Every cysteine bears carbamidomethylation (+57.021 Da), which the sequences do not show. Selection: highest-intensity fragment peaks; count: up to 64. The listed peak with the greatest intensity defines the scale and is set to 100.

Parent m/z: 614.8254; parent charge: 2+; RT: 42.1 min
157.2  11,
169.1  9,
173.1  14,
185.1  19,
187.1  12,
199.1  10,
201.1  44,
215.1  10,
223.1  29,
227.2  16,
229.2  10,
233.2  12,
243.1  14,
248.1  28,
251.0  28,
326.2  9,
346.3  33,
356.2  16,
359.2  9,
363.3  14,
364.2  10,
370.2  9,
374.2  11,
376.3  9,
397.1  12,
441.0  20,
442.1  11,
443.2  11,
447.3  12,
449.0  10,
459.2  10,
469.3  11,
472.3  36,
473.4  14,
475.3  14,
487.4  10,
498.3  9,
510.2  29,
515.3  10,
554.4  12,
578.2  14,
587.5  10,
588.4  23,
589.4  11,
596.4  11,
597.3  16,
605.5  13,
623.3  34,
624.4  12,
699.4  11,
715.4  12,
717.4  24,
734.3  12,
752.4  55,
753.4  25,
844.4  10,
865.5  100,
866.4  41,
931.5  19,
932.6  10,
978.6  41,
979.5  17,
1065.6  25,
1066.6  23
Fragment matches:
y2+ +TK	248.1
y3+ +D	363.3
y4+ +F	510.2
y5+ +I	623.3
y6+ +E	752.4
y7+ +L	865.5
y8+ +I	978.6
y9+ +S	1065.6
b2+ +YS	251.0
b3+ +I	364.2
y6-H2O+	734.3
b3-H2O+	346.3
b4-H2O+	459.2
a2+	223.1
y5+ 13C	624.4
y6+ 13C	753.4
y8+ 13C	979.5
Likeliest peptide: YSILEIFDTK (very high)
Precursor error: -2.0 ppm
Explained intensity: 42%
Bonds covered: 8 of 9
Neutral mass: 1227.636 Da

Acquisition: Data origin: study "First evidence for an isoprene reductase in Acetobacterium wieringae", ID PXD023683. Conditions of this sample: organism: enrichment culture (Acetobacterium wieringae and Comamonas sp.); material: cells; medium: H2/bicarbonate minimal medium; treatment: isoprene; time: 10 days. The protein sample was treated with trypsin for digestion. Spectra from Orbitrap Fusion Lumos, fragmentation method HCD. Low-resolution MS/MS; allow 0.5 m/z on fragment masses.